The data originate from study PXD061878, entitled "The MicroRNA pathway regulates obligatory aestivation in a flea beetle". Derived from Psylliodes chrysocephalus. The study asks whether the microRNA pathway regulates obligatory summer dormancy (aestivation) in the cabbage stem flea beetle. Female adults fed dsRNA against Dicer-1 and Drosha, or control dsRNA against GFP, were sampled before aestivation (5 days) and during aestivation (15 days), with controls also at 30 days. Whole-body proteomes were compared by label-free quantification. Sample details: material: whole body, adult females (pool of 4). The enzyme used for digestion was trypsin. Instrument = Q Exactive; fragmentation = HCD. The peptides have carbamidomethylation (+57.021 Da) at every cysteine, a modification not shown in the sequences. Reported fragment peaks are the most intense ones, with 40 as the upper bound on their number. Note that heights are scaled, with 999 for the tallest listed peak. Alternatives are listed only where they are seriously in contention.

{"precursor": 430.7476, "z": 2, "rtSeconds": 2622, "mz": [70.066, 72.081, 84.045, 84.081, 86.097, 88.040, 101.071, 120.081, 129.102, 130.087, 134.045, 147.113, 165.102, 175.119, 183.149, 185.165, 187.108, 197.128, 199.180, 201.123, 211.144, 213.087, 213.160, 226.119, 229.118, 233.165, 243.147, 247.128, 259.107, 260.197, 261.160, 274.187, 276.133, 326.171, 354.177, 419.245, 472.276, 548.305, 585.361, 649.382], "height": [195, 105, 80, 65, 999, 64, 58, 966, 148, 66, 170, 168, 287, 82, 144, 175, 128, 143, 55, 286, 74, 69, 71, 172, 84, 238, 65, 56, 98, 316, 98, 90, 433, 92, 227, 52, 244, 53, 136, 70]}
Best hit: FQIPDLK
Conf.: probable
Modified residues: none | Chemical formula: C41H65N9O11 | Calculated monoisotopic mass: 859.4804 Da | Share of listed intensity explained: 67% | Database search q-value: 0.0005 | Source protein: V-type proton ATPase subunit C (PSYICH_LOCUS14409, A0A9P0D8M1) | Species: Psylliodes chrysocephalus
Interpreted peaks: 70.066 (imm(P)), 84.045 (imm(Q-NH3)), 84.081 (imm(K-NH3)), 86.097 (imm(L/I)), 88.040 (imm(D)), 101.071 (imm(Q)), 120.081 (imm(F)), 129.102 (y1-H2O), 130.087 (y1-NH3), 147.113 (y1), 183.149 (IP-CO internal), 201.123 (DL-CO internal), 211.144 (IP internal), 213.087 (PD internal), 229.118 (DL internal), 259.107 (b2-NH3), 260.197 (y2), 276.133 (b2), 326.171 (IPD internal), 472.276 (y4), 585.361 (y5)